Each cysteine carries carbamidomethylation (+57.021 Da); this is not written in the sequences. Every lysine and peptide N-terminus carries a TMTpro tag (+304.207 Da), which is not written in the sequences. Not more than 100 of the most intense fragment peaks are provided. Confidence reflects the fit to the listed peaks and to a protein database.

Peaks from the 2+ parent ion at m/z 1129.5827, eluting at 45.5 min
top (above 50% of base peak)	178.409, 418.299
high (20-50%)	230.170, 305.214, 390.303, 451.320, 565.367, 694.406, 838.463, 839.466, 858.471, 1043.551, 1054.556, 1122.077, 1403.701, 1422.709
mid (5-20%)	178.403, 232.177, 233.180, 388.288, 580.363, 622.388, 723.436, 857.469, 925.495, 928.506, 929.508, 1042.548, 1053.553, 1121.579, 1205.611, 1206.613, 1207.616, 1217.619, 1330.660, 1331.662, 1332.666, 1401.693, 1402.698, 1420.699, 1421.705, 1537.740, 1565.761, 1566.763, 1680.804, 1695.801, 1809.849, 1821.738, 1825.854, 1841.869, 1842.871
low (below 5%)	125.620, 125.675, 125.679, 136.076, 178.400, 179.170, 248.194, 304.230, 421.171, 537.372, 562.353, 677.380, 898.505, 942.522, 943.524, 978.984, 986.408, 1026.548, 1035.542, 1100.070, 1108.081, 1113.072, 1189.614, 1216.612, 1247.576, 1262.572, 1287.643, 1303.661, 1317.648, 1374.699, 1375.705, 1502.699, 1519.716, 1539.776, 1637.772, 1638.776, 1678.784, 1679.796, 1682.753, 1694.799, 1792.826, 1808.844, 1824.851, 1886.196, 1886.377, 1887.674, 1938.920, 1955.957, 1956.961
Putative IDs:
- IFGTDSQYNAYNEK	very high, 99%
Modified residues: only the fixed ones
Elemental formula: C89[13C]14H154N20[15N]4O32
Calculated monoisotopic mass: 2257.1512 Da
Cleavages seen: 13 of 13
Protein: Methylsterol monooxygenase 1 (MSMO1, Q15800)
Location: 271-284
Organism: Homo sapiens
Observed mass: 2257.151 Da
Labelled peaks:
451.320  y1 +K
580.363  y2 +E
694.406  y3 +N
857.469  y4 +Y
928.506  y5 +A
1042.548  y6 +N
1205.611  y7 +Y
1420.699  y9 +SQ
418.299  b1 +I
565.367  b2 +F
622.388  b3 +G
723.436  b4 +T
838.463  b5 +D
925.495  b6 +S
1053.553  b7 +Q
1216.612  b8 +Y
1330.660  b9 +N
1401.693  b10 +A
562.353  y2-H2O
677.380  y3-NH3
839.466  y4-H2O
1402.698  y9-H2O
1035.542  b7-H2O
390.303  a1
537.372  a2
421.171  FGTD internal
136.076  imm(Y)
305.214  cleaved tag
1403.701  y9-H2O M+1

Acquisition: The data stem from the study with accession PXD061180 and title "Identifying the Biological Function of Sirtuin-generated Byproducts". Species sampled: Homo sapiens. Conditions of this sample: strain: HCT116; material: cell lysate; extract: soluble fraction after 48-58 °C heat gradient; multiplexed treatments: water control, O-acetyl-ADP-ribose, ADP-ribose, nicotinamide, NAD, AMP (1 mM each). The protease here was trypsin. Recorded with HCD fragmentation (instrument: Orbitrap Fusion Lumos).